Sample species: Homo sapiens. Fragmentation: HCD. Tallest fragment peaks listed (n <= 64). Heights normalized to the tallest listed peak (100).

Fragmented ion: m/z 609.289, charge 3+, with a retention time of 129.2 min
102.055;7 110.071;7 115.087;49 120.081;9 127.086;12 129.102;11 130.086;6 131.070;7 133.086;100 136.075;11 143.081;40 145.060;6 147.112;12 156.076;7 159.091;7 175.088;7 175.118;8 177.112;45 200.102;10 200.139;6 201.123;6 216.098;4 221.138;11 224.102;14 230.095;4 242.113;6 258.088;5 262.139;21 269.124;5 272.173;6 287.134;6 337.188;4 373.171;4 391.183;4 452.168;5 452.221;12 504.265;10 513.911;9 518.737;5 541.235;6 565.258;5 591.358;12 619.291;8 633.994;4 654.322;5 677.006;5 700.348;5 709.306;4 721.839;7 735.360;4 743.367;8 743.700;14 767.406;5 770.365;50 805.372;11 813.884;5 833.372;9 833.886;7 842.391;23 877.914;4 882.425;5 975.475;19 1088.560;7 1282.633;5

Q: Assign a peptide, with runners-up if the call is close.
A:
#1 AAGSPC(cam)GHIGLWDLEDK (very strong)

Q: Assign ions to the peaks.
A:
770.365	y13^2
115.087	a2
143.081	b2
842.391	y15^2
262.139	y2
975.475	y8
224.102	int. GSP-18
147.112	y1
805.372	y6
129.102	y1-18
200.102	b3
504.265	y4
833.372	b9-18
619.291	y5
110.071	imm H
159.091	imm W
102.055	imm E
1088.560	y9
721.839	y12^2
145.060	int. GS
242.113	int. GSP
287.134	b4
130.086	y1-17
258.088	int. PC(cam)
813.884	y14^2
269.124	b4-18
452.168	int. PC(cam)GH
1282.633	y11
391.183	y3
877.914	y16^2
230.095	int. PC(cam)-28
216.098	int. AGS
373.171	y3-18